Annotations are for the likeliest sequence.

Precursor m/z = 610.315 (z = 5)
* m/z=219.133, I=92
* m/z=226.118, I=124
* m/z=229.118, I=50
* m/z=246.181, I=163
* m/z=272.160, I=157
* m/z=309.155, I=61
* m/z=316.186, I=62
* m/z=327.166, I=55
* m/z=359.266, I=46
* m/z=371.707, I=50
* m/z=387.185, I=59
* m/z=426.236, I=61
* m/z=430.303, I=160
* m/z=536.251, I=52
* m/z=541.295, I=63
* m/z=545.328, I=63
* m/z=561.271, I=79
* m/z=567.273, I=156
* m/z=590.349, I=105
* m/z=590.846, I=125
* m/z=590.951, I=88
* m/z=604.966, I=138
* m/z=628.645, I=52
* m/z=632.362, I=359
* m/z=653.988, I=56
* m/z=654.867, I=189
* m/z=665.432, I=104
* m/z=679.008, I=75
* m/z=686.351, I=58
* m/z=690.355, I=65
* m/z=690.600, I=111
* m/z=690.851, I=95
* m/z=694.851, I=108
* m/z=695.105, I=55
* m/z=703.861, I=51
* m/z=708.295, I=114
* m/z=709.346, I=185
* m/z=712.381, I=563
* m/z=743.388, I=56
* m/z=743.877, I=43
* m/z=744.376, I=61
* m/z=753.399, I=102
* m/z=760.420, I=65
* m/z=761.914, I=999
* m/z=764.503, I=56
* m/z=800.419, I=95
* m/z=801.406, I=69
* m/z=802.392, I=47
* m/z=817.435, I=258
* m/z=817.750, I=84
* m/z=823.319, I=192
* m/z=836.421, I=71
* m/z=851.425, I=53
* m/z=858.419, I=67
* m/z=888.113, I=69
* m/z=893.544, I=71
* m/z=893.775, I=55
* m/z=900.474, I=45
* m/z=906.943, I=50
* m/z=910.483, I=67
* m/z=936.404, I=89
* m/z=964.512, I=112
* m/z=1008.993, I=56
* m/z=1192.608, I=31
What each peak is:
226.118	APG internal
246.181	y2
272.160	b3
327.166	PGAT internal
359.266	y3
371.707	y7-18^2
387.185	TGLD internal
426.236	b5
430.303	y4
545.328	y5
632.362	y6
743.388	y7-17
744.376	y14^2
760.420	y7
800.419	y8-17
817.435	y8
836.421	y16^2
893.775	y26^3
900.474	y17^2
964.512	y9
1192.608	y11
Candidate: TVAPGATGLDDHLKSPGHTDLFGQSDAIVK
Estimated confidence: 0.99
Other candidates: none
Theoretical neutral mass: 3046.5360 Da | Intensity explained: 30% | Bonds covered: 15 of 29 | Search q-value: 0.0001 | Taxon: Nematostella vectensis | Precursor neutral mass: 3046.539 Da

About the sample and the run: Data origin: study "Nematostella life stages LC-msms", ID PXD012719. Material from Nematostella vectensis was analysed. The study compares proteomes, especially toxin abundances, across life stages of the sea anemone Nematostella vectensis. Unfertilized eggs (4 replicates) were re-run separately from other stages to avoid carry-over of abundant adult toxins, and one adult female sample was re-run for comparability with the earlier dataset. Proteins were cut into peptides with trypsin. Tandem mass spectra were obtained on Q Exactive by means of HCD fragmentation.